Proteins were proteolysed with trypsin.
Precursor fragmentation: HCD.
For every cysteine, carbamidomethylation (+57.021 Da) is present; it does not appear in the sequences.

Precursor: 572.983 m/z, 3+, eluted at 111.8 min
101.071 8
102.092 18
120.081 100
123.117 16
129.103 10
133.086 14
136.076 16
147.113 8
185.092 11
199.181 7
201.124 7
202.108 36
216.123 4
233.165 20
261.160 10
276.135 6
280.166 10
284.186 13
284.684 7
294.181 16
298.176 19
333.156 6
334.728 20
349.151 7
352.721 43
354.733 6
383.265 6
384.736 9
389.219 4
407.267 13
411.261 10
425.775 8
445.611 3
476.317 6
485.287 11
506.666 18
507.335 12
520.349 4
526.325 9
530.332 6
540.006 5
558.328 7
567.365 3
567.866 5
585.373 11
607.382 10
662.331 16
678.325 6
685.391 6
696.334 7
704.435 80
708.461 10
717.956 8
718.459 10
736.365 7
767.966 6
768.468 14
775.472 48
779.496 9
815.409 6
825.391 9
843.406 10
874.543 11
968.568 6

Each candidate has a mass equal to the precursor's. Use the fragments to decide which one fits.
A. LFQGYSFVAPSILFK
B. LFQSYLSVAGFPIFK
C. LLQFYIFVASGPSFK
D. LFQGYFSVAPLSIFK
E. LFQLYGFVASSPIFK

A, that is, LFQGYSFVAPSILFK.

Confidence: almost certain
Peak annotations:
| m/z | ion |
|---|---|
| 101.071 | imm Q |
| 120.081 | imm F |
| 129.103 | y1-H2O |
| 136.076 | imm Y |
| 147.113 | y1 |
| 185.092 | int. PS |
| 201.124 | int. SI |
| 233.165 | a2 |
| 261.160 | b2 |
| 276.135 | int. FQ |
| 280.166 | int. PSI-H2O |
| 294.181 | y2 |
| 298.176 | int. PSI |
| 333.156 | int. FQG |
| 349.151 | int. QGY |
| 352.721 | y6^2 |
| 389.219 | b3 |
| 407.267 | y3 |
| 411.261 | int. PSIL |
| 520.349 | y4 |
| 558.328 | int. PSILF |
| 607.382 | y5 |
| 678.325 | b6-H2O |
| 696.334 | b6 |
| 704.435 | y6 |
| 775.472 | y7 |
| 815.409 | a7 |
| 825.391 | b7-H2O |
| 843.406 | b7 |
| 874.543 | y8 |